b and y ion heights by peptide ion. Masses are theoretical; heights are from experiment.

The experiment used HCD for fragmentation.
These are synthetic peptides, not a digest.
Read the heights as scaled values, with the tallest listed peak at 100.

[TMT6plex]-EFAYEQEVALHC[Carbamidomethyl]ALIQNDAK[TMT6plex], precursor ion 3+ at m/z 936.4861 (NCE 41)
224.160=1 [y2++]
359.213=44 [b1+]
376.276=44 [y1+]
447.313=100 [y2+]
506.281=34 [b2+]
562.340=21 [y3+]
577.318=83 [b3+]
676.383=23 [y4+]
740.382=70 [b4+]
773.891=5 [b11++]
804.441=28 [y5+]
853.906=6 [b12++]
869.424=59 [b5+]
889.424=4 [b13++]
917.525=18 [y6+]
997.483=31 [b6+]
1030.609=8 [y7+]
1101.646=8 [y8+]
1126.525=54 [b7+]
1225.594=20 [b8+]
1261.677=6 [y9+]
1296.631=24 [b9+]
1398.736=2 [y10+]
1409.715=9 [b10+]

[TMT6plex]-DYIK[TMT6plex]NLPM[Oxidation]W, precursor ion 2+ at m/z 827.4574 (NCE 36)
205.097=5 [y1+]
345.197=37 [b1+]
352.133=9 [y2+]
449.185=16 [y3+]
489.805=23 [b4++]
508.260=35 [b2+]
546.826=100 [b5++]
603.368=76 [b6++]
621.345=31 [b3+]
651.895=8 [b7++]
725.412=10 [b8++]
978.602=11 [b4+]
1092.645=50 [b5+]
1205.729=22 [b6+]

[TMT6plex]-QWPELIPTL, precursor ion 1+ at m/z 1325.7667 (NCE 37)
233.150=2 [y2+]
330.202=3 [y3+]
358.229=100 [b1+]
544.308=59 [b2+]
641.361=4 [b3+]
770.403=63 [b4+]
883.488=31 [b5+]
996.572=5 [b6+]

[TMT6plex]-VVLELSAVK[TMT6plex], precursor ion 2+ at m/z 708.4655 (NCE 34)
329.239=100 [b1+]
376.276=78 [y1+]
428.307=79 [b2+]
475.344=33 [y2+]
541.391=43 [b3+]
546.381=31 [y3+]
633.413=65 [y4+]
670.434=72 [b4+]
746.497=54 [y5+]
783.518=39 [b5+]
870.550=22 [b6+]
875.540=35 [y6+]
941.587=14 [b7+]
988.624=34 [y7+]
1040.655=20 [b8+]
1087.692=39 [y8+]

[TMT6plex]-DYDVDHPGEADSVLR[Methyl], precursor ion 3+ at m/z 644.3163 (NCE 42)
189.135=40 [y1+]
302.219=3 [y2+]
345.197=22 [b1+]
401.287=2 [y3+]
479.254=4 [y9++]
487.724=6 [b6++]
488.319=37 [y4+]
508.260=10 [b2+]
564.762=2 [b8++]
603.346=9 [y5+]
623.287=81 [b3+]
629.283=3 [b9++]
674.383=18 [y6+]
722.356=17 [b4+]
765.831=3 [b12++]
803.426=13 [y7+]
837.383=100 [b5+]
860.447=44 [y8+]
957.500=37 [y9+]
974.442=5 [b6+]
1094.559=2 [y10+]

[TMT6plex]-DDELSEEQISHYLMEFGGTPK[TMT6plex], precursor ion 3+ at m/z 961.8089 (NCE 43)
316.202=4 [y4++]
345.197=11 [b1+]
376.276=27 [y1+]
460.224=32 [b2+]
473.328=100 [y2+]
574.376=7 [y3+]
589.267=43 [b3+]
631.398=8 [y4+]
688.419=17 [y5+]
702.351=43 [b4+]
756.854=6 [b11++]
789.383=31 [b5+]
835.488=12 [y6+]
838.386=3 [b12++]
918.425=44 [b6+]
964.530=5 [y7+]
1047.468=40 [b7+]
1095.571=4 [y8+]
1175.526=42 [b8+]
1208.655=4 [y9+]
1288.611=11 [b9+]
1371.718=3 [y10+]
1375.643=10 [b10+]

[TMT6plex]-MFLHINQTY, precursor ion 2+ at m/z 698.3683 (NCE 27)
182.081=4 [y1+]
283.129=5 [y2+]
361.211=3 [b1+]
379.715=42 [b4++]
411.187=4 [y3+]
436.257=16 [b5++]
493.278=59 [b6++]
508.279=10 [b2+]
525.230=9 [y4+]
557.307=100 [b7++]
607.831=60 [b8++]
621.363=47 [b3+]
638.314=3 [y5+]
758.422=81 [b4+]
775.373=7 [y6+]
871.506=51 [b5+]
985.549=23 [b6+]
1035.526=1 [y8+]
1113.608=4 [b7+]

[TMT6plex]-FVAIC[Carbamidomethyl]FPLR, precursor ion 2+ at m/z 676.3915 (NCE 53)
175.119=60 [y1+]
288.203=3 [y2+]
377.239=79 [b1+]
385.256=16 [y3+]
476.307=72 [b2+]
532.324=5 [y4+]
547.344=100 [b3+]
660.428=19 [b4+]
692.355=3 [y5+]
820.459=4 [b5+]
876.476=2 [y7+]
975.544=1 [y8+]

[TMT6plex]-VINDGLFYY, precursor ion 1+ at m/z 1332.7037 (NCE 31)
329.239=49 [b1+]
345.145=2 [y2+]
442.323=32 [b2+]
556.366=20 [b3+]
671.393=100 [b4+]
728.414=57 [b5+]
841.498=79 [b6+]
988.567=67 [b7+]
1151.630=25 [b8+]

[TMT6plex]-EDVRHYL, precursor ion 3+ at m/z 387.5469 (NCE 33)
132.102=10 [y1+]
295.165=10 [y2+]
344.200=26 [y5++]
359.213=13 [b1+]
365.208=64 [b4++]
432.224=1 [y3+]
433.738=38 [b5++]
474.240=100 [b2+]
515.269=7 [b6++]
573.308=6 [b3+]
588.325=4 [y4+]
687.394=7 [y5+]
729.409=12 [b4+]

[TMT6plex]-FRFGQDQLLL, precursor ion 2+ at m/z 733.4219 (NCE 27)
245.186=10 [y2+]
377.239=2 [b1+]
433.248=2 [b5++]
486.329=2 [y4+]
490.761=63 [b6++]
533.340=2 [b2+]
554.790=21 [b7++]
611.333=60 [b8++]
667.875=100 [b9++]
865.488=1 [b5+]
980.515=5 [b6+]
1089.605=1 [y9+]
1108.574=2 [b7+]
1221.658=5 [b8+]

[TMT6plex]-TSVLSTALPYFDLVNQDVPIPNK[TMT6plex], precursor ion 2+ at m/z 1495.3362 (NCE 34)
331.218=4 [b1+]
376.276=11 [y1+]
418.250=4 [b2+]
490.319=2 [y2+]
517.318=13 [b3+]
587.371=100 [y3+]
630.402=17 [b4+]
700.456=2 [y4+]
717.434=11 [b5+]
797.508=69 [y5+]
818.482=14 [b6+]
889.519=44 [b7+]
896.577=19 [y6+]
1002.603=76 [b8+]
1011.604=5 [y7+]
1139.662=3 [y8+]
1253.705=9 [y9+]
1262.719=5 [b10+]
1352.774=3 [y10+]
1409.788=3 [b11+]
1465.858=5 [y11+]
1524.815=6 [b12+]
1580.885=3 [y12+]
1637.899=2 [b13+]
1736.967=2 [b14+]
1988.069=4 [y15+]

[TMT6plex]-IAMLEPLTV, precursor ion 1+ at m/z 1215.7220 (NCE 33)
219.134=3 [y2+]
343.254=22 [b1+]
414.291=32 [b2+]
429.271=7 [y4+]
545.332=57 [b3+]
658.416=51 [b4+]
787.459=100 [b5+]
884.511=9 [b6+]
997.595=9 [b7+]
1098.643=4 [b8+]